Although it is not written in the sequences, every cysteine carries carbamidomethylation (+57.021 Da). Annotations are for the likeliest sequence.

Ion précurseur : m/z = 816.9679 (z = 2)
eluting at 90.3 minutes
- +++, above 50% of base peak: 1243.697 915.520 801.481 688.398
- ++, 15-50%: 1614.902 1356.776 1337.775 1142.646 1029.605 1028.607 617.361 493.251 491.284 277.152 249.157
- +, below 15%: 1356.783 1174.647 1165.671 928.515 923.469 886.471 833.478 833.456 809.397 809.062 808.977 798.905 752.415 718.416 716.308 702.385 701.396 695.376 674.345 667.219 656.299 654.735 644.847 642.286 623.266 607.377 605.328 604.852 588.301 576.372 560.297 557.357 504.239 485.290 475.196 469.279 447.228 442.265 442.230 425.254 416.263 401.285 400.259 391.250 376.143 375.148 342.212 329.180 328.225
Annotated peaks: {"y(3)": 401.285, "y(5)": 617.361, "y(6)": 688.398, "y(7)": 801.481, "y(8)": 915.520, "y(9)": 1028.607, "y(10)": 1142.646, "y(11)": 1243.697, "y(12)": 1356.783, "b(2)": 277.152, "b(4)": 491.284, "b(5)": 605.328, "b(6)": 718.416, "b(5)-NH3": 588.301, "b(8)-NH3": 928.515, "a(2)": 249.157, "internal ILT": 328.225, "internal LTN": 329.180, "internal ILTN": 442.265, "y(9) 13C": 1029.605}
Best hit: YILTNLNIASELLR - 99%
Modifications: none
Calculated monoisotopic mass: 1631.9247 Da
Error: -2.1 ppm
Explained intensity: 59%
Bond coverage: 9 of 13
Precursor neutral mass: 1631.921 Da
Residues the ladder does not order: Y1-I2, S10-E11, L12-R14

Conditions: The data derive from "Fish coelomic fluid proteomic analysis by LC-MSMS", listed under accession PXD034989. The enzyme used for digestion was trypsin. Spectrometer: timsTOF Pro.